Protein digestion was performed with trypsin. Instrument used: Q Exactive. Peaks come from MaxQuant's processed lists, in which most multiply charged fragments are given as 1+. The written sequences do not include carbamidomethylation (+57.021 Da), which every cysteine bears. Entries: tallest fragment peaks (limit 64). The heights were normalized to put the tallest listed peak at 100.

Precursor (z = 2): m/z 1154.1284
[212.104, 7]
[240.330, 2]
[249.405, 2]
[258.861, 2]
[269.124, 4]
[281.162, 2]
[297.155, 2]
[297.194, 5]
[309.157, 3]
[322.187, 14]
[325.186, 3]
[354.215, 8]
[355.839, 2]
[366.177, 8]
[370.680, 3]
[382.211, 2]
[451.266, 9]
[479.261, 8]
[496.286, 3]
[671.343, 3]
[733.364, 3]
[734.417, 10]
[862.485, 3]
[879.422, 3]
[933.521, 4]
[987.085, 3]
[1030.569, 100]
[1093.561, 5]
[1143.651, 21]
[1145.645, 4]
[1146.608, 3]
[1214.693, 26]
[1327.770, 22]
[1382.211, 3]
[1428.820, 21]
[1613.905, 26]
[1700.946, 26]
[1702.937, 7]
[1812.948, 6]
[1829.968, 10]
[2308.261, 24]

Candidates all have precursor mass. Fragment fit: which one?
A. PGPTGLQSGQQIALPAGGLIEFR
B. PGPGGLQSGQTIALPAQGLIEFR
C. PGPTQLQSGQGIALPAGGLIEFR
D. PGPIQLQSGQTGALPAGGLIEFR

(B)
b and y ions matched: 4 for A, 16 for B, 4 for C and 4 for D.

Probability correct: 99%
Annotated peaks:
* 1030.569 = y9+
* 1700.946 = y16+
* 1613.905 = y15+
* 1214.693 = y11+
* 1327.770 = y12+
* 1143.651 = y10+
* 1428.820 = y13+
* 322.187 = y2+
* 734.417 = y6+
* 451.266 = a6+
* 366.177 = b5+
* 479.261 = b6+
* 212.104 = GPG internal
* 1093.561 = b12+
* 269.124 = GPGG internal
* 933.521 = y8+
* 1146.608 = b13-H2O+
* 879.422 = b10+
* 733.364 = b9-H2O+
* 325.186 = PGGL internal
* 862.485 = y7+
* 309.157 = b4+
* 297.155 = PAQ internal
* 281.162 = a4+